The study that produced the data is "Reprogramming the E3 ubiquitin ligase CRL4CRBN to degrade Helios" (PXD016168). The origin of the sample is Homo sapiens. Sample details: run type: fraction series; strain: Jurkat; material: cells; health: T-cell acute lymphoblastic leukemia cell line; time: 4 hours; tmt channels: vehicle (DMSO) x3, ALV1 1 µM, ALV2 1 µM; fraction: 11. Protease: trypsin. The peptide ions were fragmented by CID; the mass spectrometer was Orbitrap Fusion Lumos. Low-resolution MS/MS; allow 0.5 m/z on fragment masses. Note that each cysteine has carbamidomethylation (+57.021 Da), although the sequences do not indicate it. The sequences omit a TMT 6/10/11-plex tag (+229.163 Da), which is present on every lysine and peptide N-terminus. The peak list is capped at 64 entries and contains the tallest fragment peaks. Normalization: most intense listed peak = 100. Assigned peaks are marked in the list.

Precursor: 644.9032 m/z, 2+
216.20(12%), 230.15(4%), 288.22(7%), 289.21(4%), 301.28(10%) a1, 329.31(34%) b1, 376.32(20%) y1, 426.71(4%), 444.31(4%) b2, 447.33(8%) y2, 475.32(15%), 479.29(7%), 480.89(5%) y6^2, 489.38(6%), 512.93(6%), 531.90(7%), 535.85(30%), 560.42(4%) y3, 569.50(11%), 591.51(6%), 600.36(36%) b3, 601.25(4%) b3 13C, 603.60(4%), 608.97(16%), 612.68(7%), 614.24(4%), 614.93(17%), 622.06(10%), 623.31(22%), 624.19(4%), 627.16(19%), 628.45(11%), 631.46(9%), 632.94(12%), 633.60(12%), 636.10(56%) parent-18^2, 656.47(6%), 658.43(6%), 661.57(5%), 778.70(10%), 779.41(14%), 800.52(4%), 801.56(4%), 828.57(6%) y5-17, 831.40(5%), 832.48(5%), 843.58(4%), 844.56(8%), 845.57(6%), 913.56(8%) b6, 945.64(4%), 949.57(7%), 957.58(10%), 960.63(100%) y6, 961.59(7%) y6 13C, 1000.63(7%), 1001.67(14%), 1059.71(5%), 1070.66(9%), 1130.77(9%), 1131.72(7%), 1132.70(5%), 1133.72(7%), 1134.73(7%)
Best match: VDREIAK 0.60; else VERDALK 0.35
Neutral mass: 1287.792 Da